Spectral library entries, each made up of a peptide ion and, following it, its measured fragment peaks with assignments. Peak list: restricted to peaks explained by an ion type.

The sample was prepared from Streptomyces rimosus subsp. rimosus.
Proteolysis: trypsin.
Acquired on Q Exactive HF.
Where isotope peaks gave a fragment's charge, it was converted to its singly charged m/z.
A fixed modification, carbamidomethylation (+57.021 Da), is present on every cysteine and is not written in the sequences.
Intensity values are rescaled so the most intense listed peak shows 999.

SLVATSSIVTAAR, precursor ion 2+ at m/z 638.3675
143.118	141	internal-VA-CO
158.092	55	y1-NH3
171.113	173	internal-VA
173.129	677	a2
175.119	351	y1
201.124	919	b2
300.193	359	b3
317.193	53	y3
371.232	51	b4
418.242	149	y4
517.311	257	y5
630.397	153	y6
717.426	358	y7
804.459	519	y8
905.506	737	y9
958.530	245	y10-H2O
976.543	999	y10
1075.616	283	y11
Chance of being right: 0.99

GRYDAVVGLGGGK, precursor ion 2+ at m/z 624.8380
129.103	163	y1-H2O
130.087	50	y1-NH3
136.076	147	imm. Y
147.113	97	y1
186.124	29	y2-H2O
197.104	28	b2-NH3
204.135	86	y2
261.157	91	y3
318.179	192	y4
431.263	37	y5
488.285	108	y6
492.222	72	b4
563.257	44	b5
587.356	56	y7
662.329	92	b6
733.406	41	a7
761.396	80	b7
818.417	138	b8
903.508	78	a9
931.497	83	b9
988.530	35	b10
1045.542	57	b11
1102.568	43	b12
1248.676	999	parent
Chance of being right: 0.99

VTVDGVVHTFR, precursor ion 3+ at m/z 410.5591
88.040	197	imm. D
110.072	416	imm. H
120.081	323	imm. F
129.103	320	internal-GV-CO
157.098	85	internal-GV
173.129	999	a2
175.119	389	y1
183.113	208	b2-H2O
201.124	402	b2
272.124	232	internal-VDG
330.184	123	y5²⁺
423.236	182	y3
560.296	548	y4
659.364	552	y5
815.454	472	y7
930.480	672	y8
Chance of being right: 0.99